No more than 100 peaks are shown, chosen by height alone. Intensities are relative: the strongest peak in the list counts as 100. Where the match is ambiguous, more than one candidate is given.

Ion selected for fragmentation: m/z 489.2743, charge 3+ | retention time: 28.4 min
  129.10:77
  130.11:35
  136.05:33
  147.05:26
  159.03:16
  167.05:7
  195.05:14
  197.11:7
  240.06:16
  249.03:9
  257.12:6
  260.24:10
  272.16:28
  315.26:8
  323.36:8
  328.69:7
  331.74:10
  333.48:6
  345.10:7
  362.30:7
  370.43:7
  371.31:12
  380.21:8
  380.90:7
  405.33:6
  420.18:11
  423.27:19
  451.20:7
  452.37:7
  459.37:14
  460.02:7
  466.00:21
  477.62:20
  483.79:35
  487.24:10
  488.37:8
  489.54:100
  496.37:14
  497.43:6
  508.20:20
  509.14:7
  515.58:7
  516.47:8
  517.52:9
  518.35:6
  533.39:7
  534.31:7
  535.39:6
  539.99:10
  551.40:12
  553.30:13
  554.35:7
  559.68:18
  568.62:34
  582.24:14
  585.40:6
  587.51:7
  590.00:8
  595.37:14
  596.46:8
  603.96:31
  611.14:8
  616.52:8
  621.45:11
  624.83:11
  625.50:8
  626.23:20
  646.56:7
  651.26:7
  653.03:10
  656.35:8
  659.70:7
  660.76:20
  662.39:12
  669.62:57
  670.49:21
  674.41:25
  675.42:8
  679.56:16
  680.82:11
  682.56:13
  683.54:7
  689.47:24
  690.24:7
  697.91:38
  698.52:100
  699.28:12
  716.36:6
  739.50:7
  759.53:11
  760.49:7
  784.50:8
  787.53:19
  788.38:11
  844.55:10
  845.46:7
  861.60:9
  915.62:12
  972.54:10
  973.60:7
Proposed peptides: {"AGSSRQSIQKYIK": "99%"}
Chemical formula: C63H108N20O20
Calculated mass: 1464.8049 Da
Error: -2.6 ppm
Share of listed intensity explained: 31%
Source protein: Histone H1.0 (H1-0, P07305)
Position in protein: 43-55
Protein's organism: Homo sapiens
Residues whose order the peaks leave open: S4-R5
Ions assigned: y1 +K (147.05) | y2 +I (260.24) | y3 +Y (423.27) | y4 +K (551.40) | y5 +Q (679.56) | y10++ (626.23) | y11++ +S (669.62) | y12++ +G (697.91) | b2 +AG (129.10) | b5 +SSR (459.37) | b6 +Q (587.51) | b7 +S (674.41) | b8 +I (787.53) | b9 +Q (915.62) | b11++ +KY (603.96) | y3-H2O (405.33) | y4-H2O (533.39) | b12++ or y11-H2O++ (660.76) | immonium Y (136.05) | b7 13C (675.42) | b8 13C (788.38)

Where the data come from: In terms of species, the sample is from Homo sapiens. Conditions of this sample: strain: Huh7; material: cell lysate; treatment: immunoprecipitation with anti-PC4 antibody; extract: anti-PC4 immunoprecipitate. Enzyme: trypsin. Instrument = Orbitrap Fusion; fragmentation = HCD. Fragments were measured at unit resolution, so match them within 0.5 m/z.